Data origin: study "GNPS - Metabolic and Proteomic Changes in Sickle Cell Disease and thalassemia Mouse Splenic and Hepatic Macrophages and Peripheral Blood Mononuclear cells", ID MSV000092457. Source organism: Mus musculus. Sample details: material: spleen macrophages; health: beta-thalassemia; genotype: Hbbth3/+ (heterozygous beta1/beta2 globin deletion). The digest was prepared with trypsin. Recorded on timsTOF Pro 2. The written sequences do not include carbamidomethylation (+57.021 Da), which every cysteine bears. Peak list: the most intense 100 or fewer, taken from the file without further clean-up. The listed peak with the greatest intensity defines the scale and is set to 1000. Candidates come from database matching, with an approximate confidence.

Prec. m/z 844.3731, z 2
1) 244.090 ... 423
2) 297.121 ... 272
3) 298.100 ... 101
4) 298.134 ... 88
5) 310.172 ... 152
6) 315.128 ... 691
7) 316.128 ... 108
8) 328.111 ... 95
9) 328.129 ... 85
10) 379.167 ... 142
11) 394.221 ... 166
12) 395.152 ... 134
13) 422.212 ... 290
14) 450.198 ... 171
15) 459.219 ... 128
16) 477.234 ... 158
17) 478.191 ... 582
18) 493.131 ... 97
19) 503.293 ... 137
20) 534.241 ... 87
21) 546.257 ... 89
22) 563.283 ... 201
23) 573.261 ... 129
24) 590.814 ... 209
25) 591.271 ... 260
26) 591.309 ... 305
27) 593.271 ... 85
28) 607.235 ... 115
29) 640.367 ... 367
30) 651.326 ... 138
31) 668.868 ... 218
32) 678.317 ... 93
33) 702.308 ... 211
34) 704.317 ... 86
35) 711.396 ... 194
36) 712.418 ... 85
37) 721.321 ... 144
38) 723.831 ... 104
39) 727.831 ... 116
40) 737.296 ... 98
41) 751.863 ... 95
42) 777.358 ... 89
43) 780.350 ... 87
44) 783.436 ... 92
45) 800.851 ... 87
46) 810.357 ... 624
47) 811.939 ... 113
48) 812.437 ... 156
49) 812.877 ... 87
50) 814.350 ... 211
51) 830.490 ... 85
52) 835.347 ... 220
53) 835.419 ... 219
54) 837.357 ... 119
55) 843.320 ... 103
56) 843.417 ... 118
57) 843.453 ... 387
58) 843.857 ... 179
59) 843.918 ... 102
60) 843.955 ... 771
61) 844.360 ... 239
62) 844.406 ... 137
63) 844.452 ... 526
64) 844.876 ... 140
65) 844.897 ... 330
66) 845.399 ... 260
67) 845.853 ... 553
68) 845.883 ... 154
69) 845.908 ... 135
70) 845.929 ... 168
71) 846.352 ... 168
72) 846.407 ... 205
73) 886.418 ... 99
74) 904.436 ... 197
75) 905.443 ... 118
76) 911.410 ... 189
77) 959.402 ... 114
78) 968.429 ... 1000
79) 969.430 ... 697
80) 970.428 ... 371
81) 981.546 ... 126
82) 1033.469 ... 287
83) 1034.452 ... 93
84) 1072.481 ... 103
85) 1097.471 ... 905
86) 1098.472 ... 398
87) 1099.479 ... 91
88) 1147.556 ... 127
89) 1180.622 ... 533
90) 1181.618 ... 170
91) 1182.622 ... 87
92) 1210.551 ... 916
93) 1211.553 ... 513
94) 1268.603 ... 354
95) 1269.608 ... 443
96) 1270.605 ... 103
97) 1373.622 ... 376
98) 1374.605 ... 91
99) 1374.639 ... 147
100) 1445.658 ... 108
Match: DQAYLEGTCM[Oxidation]QSLR, 99%
Theoretical neutral mass: 1686.7342 Da
Precursor error: -1.5 ppm
Bond coverage: 8 of 13
Order taken from the database: D1-Q2, C9-M10, Q11-R14
Fragment assignments: 968.429 -> y8 | 1210.551 -> y10 | 1097.471 -> y9 | 969.430 -> y8 13C | 315.128 -> b3 | 810.357 -> y6 | 478.191 -> b4 | 1211.553 -> y10 13C | 244.090 -> b2 | 1098.472 -> y9 13C | 1373.622 -> y11 | 970.428 -> y8 13C2 | 1033.469 -> y9-CH4SO | 297.121 -> b3-H2O | 591.271 -> b5 | 702.308 -> b6-H2O | 563.283 -> a5 | 911.410 -> y7 | 450.198 -> a4 | 477.234 -> int AYLE | 503.293 -> y4 | 573.261 -> b5-H2O | 316.128 -> b3 13C | 298.100 -> b3-NH3 | 1099.479 -> y9 13C2